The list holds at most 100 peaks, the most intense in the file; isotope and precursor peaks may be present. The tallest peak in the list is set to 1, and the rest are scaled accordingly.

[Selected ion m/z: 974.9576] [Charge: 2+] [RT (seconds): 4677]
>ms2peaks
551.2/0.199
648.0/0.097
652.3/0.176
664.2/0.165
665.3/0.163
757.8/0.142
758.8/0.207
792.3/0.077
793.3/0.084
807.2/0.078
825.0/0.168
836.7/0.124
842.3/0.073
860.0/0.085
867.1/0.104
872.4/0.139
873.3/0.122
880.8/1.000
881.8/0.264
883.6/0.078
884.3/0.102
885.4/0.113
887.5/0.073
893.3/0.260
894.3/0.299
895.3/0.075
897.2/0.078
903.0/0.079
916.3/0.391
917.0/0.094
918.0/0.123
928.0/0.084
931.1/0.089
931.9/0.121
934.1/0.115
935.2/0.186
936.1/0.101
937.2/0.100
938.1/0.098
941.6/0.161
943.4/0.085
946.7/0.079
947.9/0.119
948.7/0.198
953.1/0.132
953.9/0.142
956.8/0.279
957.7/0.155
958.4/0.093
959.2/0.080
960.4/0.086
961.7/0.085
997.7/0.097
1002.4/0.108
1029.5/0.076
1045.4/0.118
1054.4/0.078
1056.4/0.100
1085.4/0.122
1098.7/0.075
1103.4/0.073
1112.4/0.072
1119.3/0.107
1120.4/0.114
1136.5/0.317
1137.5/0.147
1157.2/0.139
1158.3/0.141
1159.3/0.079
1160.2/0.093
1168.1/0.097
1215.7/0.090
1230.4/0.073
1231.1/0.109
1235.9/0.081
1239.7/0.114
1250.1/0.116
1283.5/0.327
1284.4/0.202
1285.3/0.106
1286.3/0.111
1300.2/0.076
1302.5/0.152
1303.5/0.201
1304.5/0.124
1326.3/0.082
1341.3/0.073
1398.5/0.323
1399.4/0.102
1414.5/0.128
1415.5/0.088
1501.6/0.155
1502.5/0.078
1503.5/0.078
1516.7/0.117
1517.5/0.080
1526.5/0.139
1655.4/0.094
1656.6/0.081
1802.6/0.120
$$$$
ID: SNVFSMFDQTQIQEFK, probability 99%
Modifications: none
Chemical formula: C87H129N21O28S
Calculated mass: 1947.9037 Da
Precursor mass error: -1.5 ppm
Intensity explained: 24%
Cleavages seen: 11 of 15
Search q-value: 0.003
Precursor neutral mass: 1947.901 Da
Peak annotations:
y4 551.2
b6-H2O 648.0
y5 664.2
y6 792.3
y13++ 825.0
y7 893.3
b9 1056.4
y9 1136.5
y9 isotope 1137.5
b10 1157.2
y10 1283.5
y10 isotope 1284.4
b12 1398.5
b12 isotope 1399.4
y11 1414.5
y11 isotope 1415.5
y12 1501.6
y12 isotope 1502.5
b13 1526.5
b15 1802.6

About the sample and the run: Proteins were subjected to digestion with trypsin. Fragmentation mode: CID. Low-resolution MS/MS; allow 0.5 m/z on fragment masses.